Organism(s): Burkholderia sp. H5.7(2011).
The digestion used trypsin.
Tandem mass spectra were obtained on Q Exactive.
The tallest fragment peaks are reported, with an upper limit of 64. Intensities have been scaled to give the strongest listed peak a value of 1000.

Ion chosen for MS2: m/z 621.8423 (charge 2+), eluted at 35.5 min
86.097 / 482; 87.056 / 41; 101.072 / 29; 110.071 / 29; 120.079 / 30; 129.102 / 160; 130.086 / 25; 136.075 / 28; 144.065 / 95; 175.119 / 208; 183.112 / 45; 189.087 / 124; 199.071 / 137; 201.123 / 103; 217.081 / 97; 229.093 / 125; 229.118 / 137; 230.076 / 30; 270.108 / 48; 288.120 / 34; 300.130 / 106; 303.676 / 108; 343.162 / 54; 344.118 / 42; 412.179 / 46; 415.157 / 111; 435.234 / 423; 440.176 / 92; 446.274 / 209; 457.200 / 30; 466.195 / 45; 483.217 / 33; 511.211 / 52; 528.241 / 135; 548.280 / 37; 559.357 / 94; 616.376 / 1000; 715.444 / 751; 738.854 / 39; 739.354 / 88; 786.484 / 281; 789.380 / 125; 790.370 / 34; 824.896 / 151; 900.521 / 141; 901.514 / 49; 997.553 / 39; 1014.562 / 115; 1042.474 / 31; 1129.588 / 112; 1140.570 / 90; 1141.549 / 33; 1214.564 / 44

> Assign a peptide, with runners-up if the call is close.
IMPDAVRVWR
How sure: strong, 95%
Other candidates: none

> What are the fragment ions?
86.097 [imm. L/I], 175.119 [y1], 616.376 [y4], 715.444 [y5], 786.484 [y6], 901.514 [y7], 1129.588 [y9]

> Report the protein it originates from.
FAD-binding monooxygenase (E3D37_14860, A0AAX2RST2, Burkholderia cepacia), residues 481 to 490; number of other genes with the same peptide: 6.

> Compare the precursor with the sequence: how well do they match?
-0.2 ppm, based on a calculated m/z of 621.8424.

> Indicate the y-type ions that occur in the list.
y1, y4, y5, y6, y7 and y9.

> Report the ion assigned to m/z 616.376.
At m/z 616.376: y4, corresponding to the last 4 residues (RVWR), charge 1+.